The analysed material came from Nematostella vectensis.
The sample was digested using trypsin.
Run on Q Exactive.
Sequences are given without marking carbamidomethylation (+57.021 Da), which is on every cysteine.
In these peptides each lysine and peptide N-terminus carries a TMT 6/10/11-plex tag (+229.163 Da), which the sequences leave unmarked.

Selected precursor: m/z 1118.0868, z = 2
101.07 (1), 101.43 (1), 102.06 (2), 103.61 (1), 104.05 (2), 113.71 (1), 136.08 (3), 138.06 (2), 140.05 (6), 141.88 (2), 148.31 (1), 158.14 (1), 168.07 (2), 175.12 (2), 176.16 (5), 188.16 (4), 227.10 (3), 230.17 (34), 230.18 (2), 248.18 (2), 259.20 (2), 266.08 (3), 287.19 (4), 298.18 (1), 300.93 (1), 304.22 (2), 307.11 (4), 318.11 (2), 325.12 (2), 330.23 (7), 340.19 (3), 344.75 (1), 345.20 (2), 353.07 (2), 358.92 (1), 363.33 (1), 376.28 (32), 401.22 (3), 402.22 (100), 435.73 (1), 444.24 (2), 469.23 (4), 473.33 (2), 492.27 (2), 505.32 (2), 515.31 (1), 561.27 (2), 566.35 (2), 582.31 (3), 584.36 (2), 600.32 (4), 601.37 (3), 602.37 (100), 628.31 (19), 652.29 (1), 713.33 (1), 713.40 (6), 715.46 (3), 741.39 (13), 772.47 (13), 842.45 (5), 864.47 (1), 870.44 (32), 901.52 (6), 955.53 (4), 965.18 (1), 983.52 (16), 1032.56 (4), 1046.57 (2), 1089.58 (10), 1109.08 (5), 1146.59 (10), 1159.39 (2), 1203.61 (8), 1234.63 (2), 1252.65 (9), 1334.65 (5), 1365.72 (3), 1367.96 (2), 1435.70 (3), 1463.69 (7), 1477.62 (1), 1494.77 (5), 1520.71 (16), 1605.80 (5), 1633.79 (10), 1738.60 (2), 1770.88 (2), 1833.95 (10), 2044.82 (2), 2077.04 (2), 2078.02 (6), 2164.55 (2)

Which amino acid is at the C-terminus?
Lysine, i.e. K.

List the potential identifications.
GDPEIEIYGMEGIPEK
Certainty: 99%

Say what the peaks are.
  102.06 imm E
  104.05 imm M
  136.08 imm Y
  227.10 internal PE
  230.17 intact tag
  259.20 a1+
  287.19 b1+
  318.11 internal GME
  340.19 internal PEI
  376.28 y1+
  402.22 b2+
  469.23 internal PEIE
  505.32 y2+
  582.31 internal PEIEI
  584.36 y3-H2O+
  600.32 a4+
  602.37 y3+
  628.31 b4+
  713.40 a5+
  715.46 y4+
  741.39 b5+
  772.47 y5+
  842.45 a6+
  870.44 b6+
  901.52 y6+
  955.53 a7+
  983.52 b7+
  1032.56 y7+
  1089.58 y8+
  1109.08 precursor-H2O++
  1146.59 b8+
  1203.61 b9+
  1234.63 y9-H2O+
  1252.65 y9+
  1334.65 b10+
  1365.72 y10+
  1435.70 a11+
  1463.69 b11+
  1494.77 y11+
  1520.71 b12+
  1605.80 a13+
  1633.79 b13+
  1833.95 y14+